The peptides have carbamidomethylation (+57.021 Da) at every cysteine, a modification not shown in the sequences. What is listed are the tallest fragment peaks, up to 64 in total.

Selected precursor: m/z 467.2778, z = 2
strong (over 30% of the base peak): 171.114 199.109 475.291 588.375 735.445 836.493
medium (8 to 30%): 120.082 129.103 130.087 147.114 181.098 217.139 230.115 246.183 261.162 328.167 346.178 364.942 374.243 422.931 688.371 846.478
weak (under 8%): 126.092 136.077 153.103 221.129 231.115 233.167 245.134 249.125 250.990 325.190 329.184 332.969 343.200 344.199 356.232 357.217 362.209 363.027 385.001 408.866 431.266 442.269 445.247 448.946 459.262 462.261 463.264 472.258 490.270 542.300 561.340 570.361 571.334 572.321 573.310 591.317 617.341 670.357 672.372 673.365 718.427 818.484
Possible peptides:
1) PTFLTQVK - 99%
Monoisotopic mass: 932.5331 Da
Intensity explained: 83%
Bonds covered: 7 of 7
Taxon: Homo sapiens
Neutral mass: 932.541 Da
Order taken from the database: none
Fragment ions: y6 = 735.445, y7 = 836.493, a2 = 171.114, y4 = 475.291, b2 = 199.109, y5 = 588.375, b2-H2O = 181.098, y1 = 147.114, b3-H2O = 328.167, y2 = 246.183, int. TQ = 230.115, y1-NH3 = 130.087, imm. F = 120.082, y1-H2O = 129.103, y3 = 374.243, b6 = 688.371, b3 = 346.178, int. FL = 261.162, int. FLTQ = 490.270, int. TF-CO = 221.129, y3-NH3 = 357.217, int. TFL = 362.209, int. TQV = 329.184, int. TF = 249.125, int. FL-CO = 233.167, y7-H2O = 818.484, int. LTQ-H2O = 325.190, y3-H2O = 356.232, b4 = 459.262, a4 = 431.266, int. LTQ = 343.200, y5-H2O = 570.361, int. TFL-H2O = 344.199, int. TF-H2O = 231.115, b5-H2O = 542.300, b6-H2O = 670.357, int. LTQV = 442.269

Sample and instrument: Taxonomy: Homo sapiens. Frag. method: HCD.